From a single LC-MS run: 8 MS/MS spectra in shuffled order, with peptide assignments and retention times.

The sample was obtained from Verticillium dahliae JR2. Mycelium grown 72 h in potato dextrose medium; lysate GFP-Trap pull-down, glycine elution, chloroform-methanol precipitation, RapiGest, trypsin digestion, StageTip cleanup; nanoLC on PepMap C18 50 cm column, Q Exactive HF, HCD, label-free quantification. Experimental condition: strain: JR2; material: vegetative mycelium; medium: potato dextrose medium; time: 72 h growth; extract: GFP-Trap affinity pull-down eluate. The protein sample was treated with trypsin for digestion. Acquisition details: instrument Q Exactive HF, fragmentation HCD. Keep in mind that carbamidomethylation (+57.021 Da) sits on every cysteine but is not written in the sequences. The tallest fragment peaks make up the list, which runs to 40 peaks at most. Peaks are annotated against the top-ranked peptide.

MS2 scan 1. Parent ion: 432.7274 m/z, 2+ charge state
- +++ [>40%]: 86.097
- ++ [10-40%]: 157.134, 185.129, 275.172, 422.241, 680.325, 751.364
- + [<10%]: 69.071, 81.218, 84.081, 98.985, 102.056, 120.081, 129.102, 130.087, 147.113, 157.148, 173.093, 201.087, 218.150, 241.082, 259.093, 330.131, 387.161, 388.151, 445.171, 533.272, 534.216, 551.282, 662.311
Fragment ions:
* 147.113 = y1
* 218.150 = y2
* 275.172 = y3
* 422.241 = y4
* 551.282 = y5
* 680.325 = y6
* 751.364 = y7
* 185.129 = b2
* 129.102 = y1-H2O
* 130.087 = y1-NH3
* 533.272 = y5-H2O
* 662.311 = y6-H2O
* 157.134 = a2
* 173.093 = internal AE-CO
* 201.087 = internal AE
* 241.082 = internal EE-H2O
* 259.093 = internal EE
* 330.131 = internal AEE
* 84.081 = K-NH3 immonium
* 86.097 = L/I immonium
* 102.056 = E immonium
* 120.081 = F immonium
Plausible peptides:
1) IAEEFGAK (confidence 99%)
Recorded at 17.6 min

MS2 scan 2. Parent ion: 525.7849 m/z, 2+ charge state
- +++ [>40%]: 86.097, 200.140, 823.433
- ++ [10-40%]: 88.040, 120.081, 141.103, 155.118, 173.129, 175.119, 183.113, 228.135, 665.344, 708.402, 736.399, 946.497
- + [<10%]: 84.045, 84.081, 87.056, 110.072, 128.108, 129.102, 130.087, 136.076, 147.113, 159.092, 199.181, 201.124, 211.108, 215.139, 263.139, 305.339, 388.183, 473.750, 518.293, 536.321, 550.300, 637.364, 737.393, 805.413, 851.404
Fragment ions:
* 175.119 = y1
* 536.321 = y4
* 637.364 = y5
* 708.402 = y6
* 823.433 = y7
* 228.135 = b2
* 211.108 = b2-NH3
* 87.056 = a1
* 200.140 = a2
* 215.139 = internal TI
* 86.097 = L/I immonium
* 88.040 = D immonium
* 120.081 = F immonium
Plausible peptides:
1) NLDATFTIR (confidence 99%)
Recorded at 36.3 min

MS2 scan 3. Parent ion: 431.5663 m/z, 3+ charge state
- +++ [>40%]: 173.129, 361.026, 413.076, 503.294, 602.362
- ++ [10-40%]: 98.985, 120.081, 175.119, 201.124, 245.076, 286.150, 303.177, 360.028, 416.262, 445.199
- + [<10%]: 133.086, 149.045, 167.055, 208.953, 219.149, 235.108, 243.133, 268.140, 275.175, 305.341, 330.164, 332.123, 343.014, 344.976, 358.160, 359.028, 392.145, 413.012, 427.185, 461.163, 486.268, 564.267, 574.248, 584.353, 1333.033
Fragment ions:
* 175.119 = y1
* 303.177 = y2
* 416.262 = y3
* 503.294 = y4
* 602.362 = y5
* 201.124 = b2
* 330.164 = b3
* 286.150 = y2-NH3
* 486.268 = y4-NH3
* 584.353 = y5-H2O
* 427.185 = b4-H2O
* 574.248 = b5-H2O
* 173.129 = a2
* 243.133 = internal LE
* 245.076 = internal ED
* 358.160 = internal LED
* 392.145 = internal EDF
* 120.081 = F immonium
Plausible peptides:
1) SLEDFVVSLQR (confidence 99%)
Recorded at 59.9 min

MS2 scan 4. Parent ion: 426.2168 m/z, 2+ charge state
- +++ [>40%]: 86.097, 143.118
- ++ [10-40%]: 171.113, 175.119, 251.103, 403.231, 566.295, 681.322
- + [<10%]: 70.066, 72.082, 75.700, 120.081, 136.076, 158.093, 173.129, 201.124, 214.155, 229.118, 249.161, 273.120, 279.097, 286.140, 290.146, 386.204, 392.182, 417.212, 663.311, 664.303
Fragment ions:
* 175.119 = y1
* 290.146 = y2
* 403.231 = y3
* 566.295 = y4
* 681.322 = y5
* 171.113 = b2
* 286.140 = b3
* 158.093 = y1-NH3
* 273.120 = y2-NH3
* 386.204 = y3-NH3
* 663.311 = y5-H2O
* 143.118 = a2
* 417.212 = precursor-H2O^2+
* 201.124 = internal LD-CO
* 229.118 = internal LD
* 251.103 = internal DY-CO
* 279.097 = internal DY
* 392.182 = internal LDY
* 86.097 = L/I immonium
* 136.076 = Y immonium
Plausible peptides:
1) GLDYIDR (confidence 99%)
Recorded at 23.3 min

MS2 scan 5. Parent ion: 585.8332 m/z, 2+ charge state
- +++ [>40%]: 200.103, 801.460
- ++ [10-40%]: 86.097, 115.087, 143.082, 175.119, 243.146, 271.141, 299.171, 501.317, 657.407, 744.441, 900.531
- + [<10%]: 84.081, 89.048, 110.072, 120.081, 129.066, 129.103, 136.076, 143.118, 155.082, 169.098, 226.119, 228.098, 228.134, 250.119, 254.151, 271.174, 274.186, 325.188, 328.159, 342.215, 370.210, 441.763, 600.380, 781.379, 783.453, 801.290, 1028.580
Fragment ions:
* 175.119 = y1
* 274.186 = y2
* 501.317 = y5
* 600.380 = y6
* 657.407 = y7
* 744.441 = y8
* 801.460 = y9
* 900.531 = y10
* 1028.580 = y12
* 143.082 = b2
* 200.103 = b3
* 271.141 = b4
* 370.210 = b5
* 783.453 = y9-H2O
* 441.763 = y10-H2O^2+
* 115.087 = a2
* 243.146 = a4
* 342.215 = a5
* 129.066 = internal AG
* 228.134 = internal GAV
* 299.171 = internal AGAV
* 86.097 = L/I immonium
Plausible peptides:
1) AAGAVGSGVGGLVR (confidence 99%)
Recorded at 25.1 min

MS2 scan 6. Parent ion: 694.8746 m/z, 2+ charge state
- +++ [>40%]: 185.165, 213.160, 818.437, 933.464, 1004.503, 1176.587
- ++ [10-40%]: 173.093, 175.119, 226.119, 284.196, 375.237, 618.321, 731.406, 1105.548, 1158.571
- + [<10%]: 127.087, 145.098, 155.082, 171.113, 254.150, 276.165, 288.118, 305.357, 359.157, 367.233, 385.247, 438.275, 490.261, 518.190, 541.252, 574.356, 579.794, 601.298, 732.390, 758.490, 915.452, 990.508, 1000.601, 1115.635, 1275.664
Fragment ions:
* 175.119 = y1
* 276.165 = y2
* 375.237 = y3
* 490.261 = y4
* 618.321 = y5
* 731.406 = y6
* 818.437 = y7
* 933.464 = y8
* 1004.503 = y9
* 1105.548 = y10
* 1176.587 = y11
* 1275.664 = y12
* 213.160 = b2
* 284.196 = b3
* 385.247 = b4
* 601.298 = y5-NH3
* 915.452 = y8-H2O
* 1158.571 = y11-H2O
* 579.794 = y11-H2O^2+
* 367.233 = b4-H2O
* 438.275 = b5-H2O
* 185.165 = a2
* 145.098 = internal AT-CO
* 155.082 = internal AT-H2O
* 171.113 = internal VA
* 173.093 = internal AT
* 288.118 = internal TAD
* 359.157 = internal ATAD
Plausible peptides:
1) LVATADSIQDVTR (confidence 99%)
Recorded at 30.6 min

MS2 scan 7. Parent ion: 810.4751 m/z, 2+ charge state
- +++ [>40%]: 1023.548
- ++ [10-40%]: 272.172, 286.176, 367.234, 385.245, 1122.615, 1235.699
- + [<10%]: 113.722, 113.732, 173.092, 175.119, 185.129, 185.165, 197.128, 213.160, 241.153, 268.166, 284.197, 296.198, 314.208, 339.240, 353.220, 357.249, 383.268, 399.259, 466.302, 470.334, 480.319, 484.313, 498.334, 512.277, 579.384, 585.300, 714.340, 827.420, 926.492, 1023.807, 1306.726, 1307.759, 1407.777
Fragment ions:
* 175.119 = y1
* 272.172 = y2
* 585.300 = y5
* 714.340 = y6
* 827.420 = y7
* 926.492 = y8
* 1023.548 = y9
* 512.277 = y9^2+
* 1122.615 = y10
* 1235.699 = y11
* 1306.726 = y12
* 1407.777 = y13
* 213.160 = b2
* 314.208 = b3
* 385.245 = b4
* 498.334 = b5
* 296.198 = b3-H2O
* 367.234 = b4-H2O
* 480.319 = b5-H2O
* 579.384 = b6-H2O
* 185.165 = a2
* 357.249 = a4
* 470.334 = a5
* 173.092 = internal TA
* 185.129 = internal AI
* 197.128 = internal VP
* 268.166 = internal LTA-H2O
* 284.197 = internal AIV
* 286.176 = internal LTA
* 399.259 = internal LTAI
Plausible peptides:
1) VLTAIVPVLESPEPR (confidence 99%)
Recorded at 58.7 min

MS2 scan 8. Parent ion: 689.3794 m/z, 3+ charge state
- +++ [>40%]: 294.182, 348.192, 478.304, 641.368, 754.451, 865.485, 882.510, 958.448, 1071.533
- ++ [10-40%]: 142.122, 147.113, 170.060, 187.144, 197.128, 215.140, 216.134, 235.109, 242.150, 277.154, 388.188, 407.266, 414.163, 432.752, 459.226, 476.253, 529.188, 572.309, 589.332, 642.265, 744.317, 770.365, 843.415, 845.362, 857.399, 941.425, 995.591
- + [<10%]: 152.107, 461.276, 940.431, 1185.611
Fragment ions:
* 147.113 = y1
* 294.182 = y2
* 407.266 = y3
* 478.304 = y4
* 641.368 = y5
* 754.451 = y6
* 882.510 = y7
* 995.591 = y8
* 215.140 = b2
* 843.415 = b8
* 958.448 = b9
* 1071.533 = b10
* 277.154 = y2-NH3
* 461.276 = y4-NH3
* 865.485 = y7-NH3
* 197.128 = b2-H2O
* 940.431 = b9-H2O
* 941.425 = b9-NH3
* 187.144 = a2
* 216.134 = internal SK
* 235.109 = internal YA
* 242.150 = internal LQ
* 348.192 = internal LYA
* 414.163 = internal PSND
* 476.253 = internal QLYA
* 529.188 = internal PSNDD
Plausible peptides:
1) LTSKPSNDDLLQLYALFK (confidence 99%)
Recorded at 64.1 min